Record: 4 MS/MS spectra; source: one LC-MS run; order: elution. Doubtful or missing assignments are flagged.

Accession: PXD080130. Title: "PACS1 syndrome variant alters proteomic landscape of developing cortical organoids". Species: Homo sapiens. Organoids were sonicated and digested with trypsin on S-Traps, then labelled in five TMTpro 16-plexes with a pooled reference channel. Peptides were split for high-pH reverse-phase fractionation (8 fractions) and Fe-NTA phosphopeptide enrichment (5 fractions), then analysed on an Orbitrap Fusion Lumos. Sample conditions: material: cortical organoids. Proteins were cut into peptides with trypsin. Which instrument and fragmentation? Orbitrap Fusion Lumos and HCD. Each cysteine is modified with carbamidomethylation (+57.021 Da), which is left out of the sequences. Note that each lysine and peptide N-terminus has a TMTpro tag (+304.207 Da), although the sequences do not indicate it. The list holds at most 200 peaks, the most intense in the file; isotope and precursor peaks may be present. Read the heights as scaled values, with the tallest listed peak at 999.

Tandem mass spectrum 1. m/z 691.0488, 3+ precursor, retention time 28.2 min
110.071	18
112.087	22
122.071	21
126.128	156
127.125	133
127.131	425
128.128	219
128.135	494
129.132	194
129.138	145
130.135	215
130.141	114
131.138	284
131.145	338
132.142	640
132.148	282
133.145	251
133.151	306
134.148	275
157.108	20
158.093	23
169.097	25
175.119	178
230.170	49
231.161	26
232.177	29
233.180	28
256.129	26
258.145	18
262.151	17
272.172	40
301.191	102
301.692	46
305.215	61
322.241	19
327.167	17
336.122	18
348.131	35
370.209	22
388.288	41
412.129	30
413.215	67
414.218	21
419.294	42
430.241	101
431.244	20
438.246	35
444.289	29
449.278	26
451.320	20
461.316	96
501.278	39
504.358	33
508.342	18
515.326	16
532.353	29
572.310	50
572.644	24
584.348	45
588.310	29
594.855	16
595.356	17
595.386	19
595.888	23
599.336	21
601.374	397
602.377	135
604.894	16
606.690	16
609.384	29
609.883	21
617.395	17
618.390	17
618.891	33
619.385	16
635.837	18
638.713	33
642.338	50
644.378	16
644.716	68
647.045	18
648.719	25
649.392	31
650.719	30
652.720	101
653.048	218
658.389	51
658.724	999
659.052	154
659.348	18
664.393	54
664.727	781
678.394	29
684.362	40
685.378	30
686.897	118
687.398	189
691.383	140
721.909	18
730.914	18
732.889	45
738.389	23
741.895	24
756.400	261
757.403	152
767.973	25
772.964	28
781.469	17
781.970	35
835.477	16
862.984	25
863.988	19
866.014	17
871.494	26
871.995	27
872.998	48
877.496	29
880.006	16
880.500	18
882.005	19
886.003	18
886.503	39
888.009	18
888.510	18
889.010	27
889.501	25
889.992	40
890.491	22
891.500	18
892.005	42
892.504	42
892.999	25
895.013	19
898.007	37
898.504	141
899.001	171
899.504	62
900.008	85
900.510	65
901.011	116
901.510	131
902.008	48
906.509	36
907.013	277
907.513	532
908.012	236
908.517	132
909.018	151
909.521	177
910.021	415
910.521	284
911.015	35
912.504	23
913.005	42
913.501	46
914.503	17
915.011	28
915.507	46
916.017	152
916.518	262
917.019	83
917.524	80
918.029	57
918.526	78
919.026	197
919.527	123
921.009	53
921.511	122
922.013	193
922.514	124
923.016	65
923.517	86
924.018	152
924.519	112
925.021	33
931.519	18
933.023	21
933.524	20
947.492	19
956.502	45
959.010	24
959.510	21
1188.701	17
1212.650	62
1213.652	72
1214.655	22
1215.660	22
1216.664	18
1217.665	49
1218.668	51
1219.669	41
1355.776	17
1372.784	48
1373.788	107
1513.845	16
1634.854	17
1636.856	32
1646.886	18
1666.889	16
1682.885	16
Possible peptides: {"RAS[+79.9663]PSKPASAPASR": 0.99}
Chemical formula: C73[13C]14H150N23[15N]4O28P | Backbone bonds with an ion: 11 of 13
Peaks accounted for: [(112.09, "R-NH3 immonium"), (126.13, "tag reporter"), (127.13, "tag reporter"), (127.13, "tag reporter"), (128.13, "tag reporter"), (128.14, "tag reporter"), (129.13, "tag reporter"), (129.14, "tag reporter"), (130.14, "tag reporter"), (130.14, "tag reporter"), (131.14, "tag reporter"), (131.15, "tag reporter"), (132.14, "tag reporter"), (132.15, "tag reporter"), (133.15, "tag reporter"), (133.15, "tag reporter"), (134.15, "tag reporter"), (157.11, "y_1-H2O"), (158.09, "y_1-NH3"), (175.12, "y_1"), (231.16, "b_1^2+"), (262.15, "y_2"), (301.19, "b_3-H3PO4^2+"), (301.69, "b_3-H3PO4^2+ 13C"), (305.22, "cleaved tag"), (413.22, "y_4-NH3"), (414.22, "y_4-NH3 13C"), (430.24, "y_4"), (431.24, "y_4 13C"), (461.32, "b_1"), (501.28, "y_5"), (504.36, "a_2"), (515.33, "b_2-NH3"), (532.35, "b_2"), (588.31, "y_6"), (594.86, "y_9^2+"), (595.36, "y_9^2+ 13C"), (601.37, "b_3-H3PO4"), (602.38, "b_3-H3PO4 13C"), (609.38, "b_6-H3PO4^2+"), (609.88, "b_6-H3PO4^2+ 13C"), (658.39, "precursor-H3PO4^3+"), (659.35, "y_7"), (685.38, "precursor-NH3^3+"), (686.90, "y_11^2+"), (687.40, "y_11^2+ 13C"), (738.39, "y_8-H2O"), (756.40, "y_8"), (757.40, "y_8 13C"), (1188.70, "y_9"), (1372.78, "y_11")]

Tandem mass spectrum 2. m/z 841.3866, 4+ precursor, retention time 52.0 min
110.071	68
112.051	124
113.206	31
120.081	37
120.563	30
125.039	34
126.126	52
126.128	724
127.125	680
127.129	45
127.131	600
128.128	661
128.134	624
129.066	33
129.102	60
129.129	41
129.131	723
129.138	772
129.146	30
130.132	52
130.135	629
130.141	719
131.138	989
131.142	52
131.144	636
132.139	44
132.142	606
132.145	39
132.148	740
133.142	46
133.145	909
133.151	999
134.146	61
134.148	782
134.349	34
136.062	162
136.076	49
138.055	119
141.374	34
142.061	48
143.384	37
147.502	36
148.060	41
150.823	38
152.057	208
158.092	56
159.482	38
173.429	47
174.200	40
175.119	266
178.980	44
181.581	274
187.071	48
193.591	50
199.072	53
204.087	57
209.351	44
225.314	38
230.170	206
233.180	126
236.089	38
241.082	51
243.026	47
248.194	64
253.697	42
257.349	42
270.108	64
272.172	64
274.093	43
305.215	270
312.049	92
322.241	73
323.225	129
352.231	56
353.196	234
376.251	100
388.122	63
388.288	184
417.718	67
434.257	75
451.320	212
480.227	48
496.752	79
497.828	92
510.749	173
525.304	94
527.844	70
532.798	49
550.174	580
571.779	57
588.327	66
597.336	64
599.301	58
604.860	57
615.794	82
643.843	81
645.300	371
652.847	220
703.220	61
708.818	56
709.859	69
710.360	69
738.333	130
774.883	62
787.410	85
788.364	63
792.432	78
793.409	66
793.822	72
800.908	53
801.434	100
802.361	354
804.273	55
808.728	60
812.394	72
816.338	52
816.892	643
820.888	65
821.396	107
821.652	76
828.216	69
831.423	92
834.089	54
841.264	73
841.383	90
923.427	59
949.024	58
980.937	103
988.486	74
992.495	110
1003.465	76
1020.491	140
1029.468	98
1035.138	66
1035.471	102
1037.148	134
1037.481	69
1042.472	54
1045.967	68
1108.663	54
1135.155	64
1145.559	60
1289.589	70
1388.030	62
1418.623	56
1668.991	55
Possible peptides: {"REDEGEPGDEGQLEDEGS[+79.9663]QEKQGR": 0.99}
Chemical formula: C120[13C]14H215N36[15N]4O58P | Backbone bonds with an ion: 11 of 23
Peaks accounted for: [(126.13, "tag reporter"), (126.13, "tag reporter"), (127.13, "tag reporter"), (127.13, "tag reporter"), (127.13, "tag reporter"), (128.13, "tag reporter"), (128.13, "tag reporter"), (129.13, "tag reporter"), (129.13, "tag reporter"), (129.14, "tag reporter"), (129.15, "tag reporter"), (130.13, "tag reporter"), (130.14, "tag reporter"), (130.14, "tag reporter"), (131.14, "tag reporter"), (131.14, "tag reporter"), (131.14, "tag reporter"), (132.14, "tag reporter"), (132.14, "tag reporter"), (132.15, "tag reporter"), (132.15, "tag reporter"), (133.14, "tag reporter"), (133.15, "tag reporter"), (133.15, "tag reporter"), (134.15, "tag reporter"), (134.15, "tag reporter"), (158.09, "y_1-NH3"), (175.12, "y_1"), (270.11, "int PGD"), (305.22, "cleaved tag"), (353.20, "b_3^2+"), (417.72, "b_4^2+"), (510.75, "b_6^2+"), (525.30, "y_6^2+"), (588.33, "y_8-H3PO4^2+"), (645.30, "b_9^2+"), (652.85, "y_9-H3PO4^2+"), (710.36, "y_10-H3PO4^2+"), (738.33, "b_11^2+"), (774.88, "y_11-H3PO4^2+"), (802.36, "b_12^2+"), (816.89, "precursor-H3PO4^4+"), (831.42, "y_12-H3PO4^2+"), (841.38, "precursor^4+"), (923.43, "b_14^2+"), (980.94, "b_15^2+"), (988.49, "y_15-H3PO4^2+"), (992.50, "a_6"), (1003.47, "b_6-NH3"), (1020.49, "b_6"), (1289.59, "b_9"), (1418.62, "b_10")]

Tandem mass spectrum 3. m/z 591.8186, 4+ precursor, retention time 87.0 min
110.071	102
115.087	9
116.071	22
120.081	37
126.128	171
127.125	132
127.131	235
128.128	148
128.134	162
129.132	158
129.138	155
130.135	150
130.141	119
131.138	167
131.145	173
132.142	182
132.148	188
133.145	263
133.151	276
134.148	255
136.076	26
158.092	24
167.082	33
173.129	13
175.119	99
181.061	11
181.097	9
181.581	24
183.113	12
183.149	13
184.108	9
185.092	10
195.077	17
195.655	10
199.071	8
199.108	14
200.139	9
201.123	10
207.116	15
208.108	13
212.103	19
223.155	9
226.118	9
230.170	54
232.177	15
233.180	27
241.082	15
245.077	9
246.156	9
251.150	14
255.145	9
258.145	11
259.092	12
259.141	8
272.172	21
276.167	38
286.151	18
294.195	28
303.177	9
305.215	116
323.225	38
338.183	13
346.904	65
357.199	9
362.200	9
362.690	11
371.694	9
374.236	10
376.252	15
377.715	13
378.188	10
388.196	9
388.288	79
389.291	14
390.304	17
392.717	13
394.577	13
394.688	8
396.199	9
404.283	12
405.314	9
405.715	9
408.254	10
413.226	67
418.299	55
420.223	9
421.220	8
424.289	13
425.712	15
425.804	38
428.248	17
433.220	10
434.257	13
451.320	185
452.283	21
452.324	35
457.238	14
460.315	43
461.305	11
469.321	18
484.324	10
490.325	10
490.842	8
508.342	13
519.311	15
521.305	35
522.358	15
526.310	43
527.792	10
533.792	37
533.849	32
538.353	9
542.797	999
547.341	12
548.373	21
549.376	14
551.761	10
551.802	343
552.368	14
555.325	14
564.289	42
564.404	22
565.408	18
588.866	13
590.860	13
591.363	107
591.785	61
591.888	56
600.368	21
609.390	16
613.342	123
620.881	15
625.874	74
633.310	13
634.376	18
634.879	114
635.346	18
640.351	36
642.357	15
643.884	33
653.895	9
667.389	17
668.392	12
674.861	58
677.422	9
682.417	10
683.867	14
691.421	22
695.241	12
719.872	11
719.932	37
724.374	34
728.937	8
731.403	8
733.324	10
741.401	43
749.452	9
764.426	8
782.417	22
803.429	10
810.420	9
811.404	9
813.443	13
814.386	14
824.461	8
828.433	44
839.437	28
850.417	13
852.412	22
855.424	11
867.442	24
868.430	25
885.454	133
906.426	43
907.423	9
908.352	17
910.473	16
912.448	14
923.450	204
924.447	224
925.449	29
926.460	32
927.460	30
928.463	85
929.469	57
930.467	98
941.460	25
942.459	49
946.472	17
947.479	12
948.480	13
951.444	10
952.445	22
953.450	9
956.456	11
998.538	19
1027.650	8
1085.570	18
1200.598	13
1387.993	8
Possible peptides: {"IKS[+79.9663]FDSLGSQSLHTR": 0.98}
Chemical formula: C88[13C]14H169N24[15N]4O33P | Backbone bonds with an ion: 13 of 14
Peaks accounted for: [(110.07, "H immonium"), (120.08, "F immonium"), (126.13, "tag reporter"), (127.13, "tag reporter"), (127.13, "tag reporter"), (128.13, "tag reporter"), (128.13, "tag reporter"), (129.13, "tag reporter"), (129.14, "tag reporter"), (130.14, "tag reporter"), (130.14, "tag reporter"), (131.14, "tag reporter"), (131.15, "tag reporter"), (132.14, "tag reporter"), (132.15, "tag reporter"), (133.15, "tag reporter"), (133.15, "tag reporter"), (134.15, "tag reporter"), (158.09, "y_1-NH3"), (175.12, "y_1"), (207.12, "y_3^2+"), (255.15, "y_4-NH3^2+"), (258.15, "int SLG"), (259.14, "y_2-NH3"), (276.17, "y_2"), (305.22, "cleaved tag"), (338.18, "int SLH"), (362.20, "y_6-H2O^2+"), (362.69, "y_6-NH3^2+"), (390.30, "a_1"), (396.20, "y_3-NH3"), (405.72, "y_7-H2O^2+"), (413.23, "y_3"), (418.30, "b_1"), (425.80, "b_2^2+"), (460.32, "b_3-H3PO4^2+"), (526.31, "y_4"), (533.85, "b_4-H3PO4^2+"), (613.34, "y_5"), (634.88, "b_6-H3PO4^2+"), (640.35, "b_5^2+"), (674.86, "b_6-H2O^2+"), (683.87, "b_6^2+"), (691.42, "b_7-H3PO4^2+"), (719.93, "b_8-H3PO4^2+"), (724.37, "y_6-NH3"), (731.40, "b_7-H2O^2+"), (741.40, "y_6"), (803.43, "b_9-H2O^2+"), (810.42, "y_7-H2O"), (811.40, "y_7-NH3"), (828.43, "y_7"), (867.44, "y_8-H2O"), (868.43, "y_8-NH3"), (885.45, "y_8"), (998.54, "y_9"), (1085.57, "y_10"), (1200.60, "y_11")]

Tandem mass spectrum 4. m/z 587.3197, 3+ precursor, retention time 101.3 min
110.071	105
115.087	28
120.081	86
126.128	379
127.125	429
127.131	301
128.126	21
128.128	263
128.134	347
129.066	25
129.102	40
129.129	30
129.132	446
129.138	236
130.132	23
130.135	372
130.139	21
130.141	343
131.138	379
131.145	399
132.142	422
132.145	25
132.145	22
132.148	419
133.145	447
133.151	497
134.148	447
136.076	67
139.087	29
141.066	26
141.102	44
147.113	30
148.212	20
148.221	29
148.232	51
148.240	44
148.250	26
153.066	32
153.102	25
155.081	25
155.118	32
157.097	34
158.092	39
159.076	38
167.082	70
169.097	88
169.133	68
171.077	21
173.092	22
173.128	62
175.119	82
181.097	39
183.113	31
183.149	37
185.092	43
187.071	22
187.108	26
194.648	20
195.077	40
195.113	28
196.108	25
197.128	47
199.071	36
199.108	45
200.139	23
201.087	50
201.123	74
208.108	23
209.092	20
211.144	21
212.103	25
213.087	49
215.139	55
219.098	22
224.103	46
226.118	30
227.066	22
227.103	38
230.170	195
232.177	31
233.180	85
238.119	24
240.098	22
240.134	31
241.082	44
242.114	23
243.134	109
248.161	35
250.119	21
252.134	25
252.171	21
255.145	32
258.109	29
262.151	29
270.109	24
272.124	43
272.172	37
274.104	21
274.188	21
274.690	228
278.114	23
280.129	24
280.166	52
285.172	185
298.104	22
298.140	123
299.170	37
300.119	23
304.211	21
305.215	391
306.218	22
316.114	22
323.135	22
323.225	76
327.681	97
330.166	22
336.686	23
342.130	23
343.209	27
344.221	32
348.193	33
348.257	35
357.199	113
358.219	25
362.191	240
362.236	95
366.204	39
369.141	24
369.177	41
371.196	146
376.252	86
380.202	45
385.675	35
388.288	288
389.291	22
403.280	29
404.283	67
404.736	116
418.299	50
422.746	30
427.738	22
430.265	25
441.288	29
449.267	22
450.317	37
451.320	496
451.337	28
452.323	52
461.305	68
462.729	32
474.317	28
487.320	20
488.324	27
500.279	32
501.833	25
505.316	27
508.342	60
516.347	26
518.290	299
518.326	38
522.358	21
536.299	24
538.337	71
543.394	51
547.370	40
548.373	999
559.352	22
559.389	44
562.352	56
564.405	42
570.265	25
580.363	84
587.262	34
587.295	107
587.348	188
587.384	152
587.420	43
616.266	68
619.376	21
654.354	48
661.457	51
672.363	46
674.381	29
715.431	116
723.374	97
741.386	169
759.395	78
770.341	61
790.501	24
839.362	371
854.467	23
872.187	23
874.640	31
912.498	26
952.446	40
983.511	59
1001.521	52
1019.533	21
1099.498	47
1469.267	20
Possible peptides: {"GSS[+79.9663]PGSLEIPK": 0.80, "GS[+79.9663]SPGSLEIPK": 0.15}
Peaks accounted for, taking the likeliest candidate: [(126.13, "tag reporter"), (127.13, "tag reporter"), (127.13, "tag reporter"), (128.13, "tag reporter"), (128.13, "tag reporter"), (128.13, "tag reporter"), (129.13, "tag reporter"), (129.13, "tag reporter"), (129.14, "tag reporter"), (130.13, "tag reporter"), (130.14, "tag reporter"), (130.14, "tag reporter"), (130.14, "tag reporter"), (131.14, "tag reporter"), (131.15, "tag reporter"), (132.14, "tag reporter"), (132.15, "tag reporter"), (132.15, "tag reporter"), (132.15, "tag reporter"), (133.15, "tag reporter"), (133.15, "tag reporter"), (134.15, "tag reporter"), (224.10, "int PGS-H2O"), (242.11, "int PGS"), (274.69, "y_2^2+"), (305.22, "cleaved tag"), (306.22, "cleaved tag 13C"), (330.17, "int SLE"), (362.24, "b_1"), (449.27, "b_2"), (451.32, "y_1"), (452.32, "y_1 13C"), (518.29, "b_3-H3PO4"), (548.37, "y_2"), (616.27, "b_3"), (661.46, "y_3"), (672.36, "b_5-H3PO4"), (759.40, "b_6-H3PO4"), (770.34, "b_5"), (790.50, "y_4"), (839.36, "b_6-H2O"), (952.45, "b_7-H2O"), (1001.52, "b_8-H3PO4"), (1099.50, "b_8")]